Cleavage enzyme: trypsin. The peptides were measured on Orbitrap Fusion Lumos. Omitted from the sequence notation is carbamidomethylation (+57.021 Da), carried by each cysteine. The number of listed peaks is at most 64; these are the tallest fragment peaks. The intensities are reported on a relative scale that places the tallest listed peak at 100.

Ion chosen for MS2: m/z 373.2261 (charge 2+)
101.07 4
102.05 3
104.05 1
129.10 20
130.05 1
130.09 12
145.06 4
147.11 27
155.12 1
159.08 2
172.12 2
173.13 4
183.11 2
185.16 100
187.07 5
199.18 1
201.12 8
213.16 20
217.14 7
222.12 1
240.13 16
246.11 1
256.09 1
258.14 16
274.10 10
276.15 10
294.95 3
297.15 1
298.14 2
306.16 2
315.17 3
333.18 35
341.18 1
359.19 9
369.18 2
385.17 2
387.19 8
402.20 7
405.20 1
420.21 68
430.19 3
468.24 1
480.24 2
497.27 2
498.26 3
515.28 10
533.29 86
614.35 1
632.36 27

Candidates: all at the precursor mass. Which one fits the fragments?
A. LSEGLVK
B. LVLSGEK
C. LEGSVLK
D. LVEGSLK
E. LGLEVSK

B, namely LVLSGEK.

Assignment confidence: 99%
Peak identities: y1+ (147.11); y2+ (276.15); y3+ (333.18); y4+ (420.21); y5+ (533.29); y6+ (632.36); b2+ (213.16); y1-H2O+ (129.10); y1-NH3+ (130.09); y2-H2O+ (258.14); y3-H2O+ (315.17); y4-H2O+ (402.20); y5-H2O+ (515.28); y6-H2O+ (614.35); a2+ (185.16); int(SG) (145.06); int(GE-CO) (159.08); int(LS-CO) (173.13); int(LS-H2O) (183.11); int(GE) (187.07); int(LS) (201.12); int(SGE-H2O) (256.09); int(SGE) (274.10); int(LSGE) (387.19); immonium E (102.05)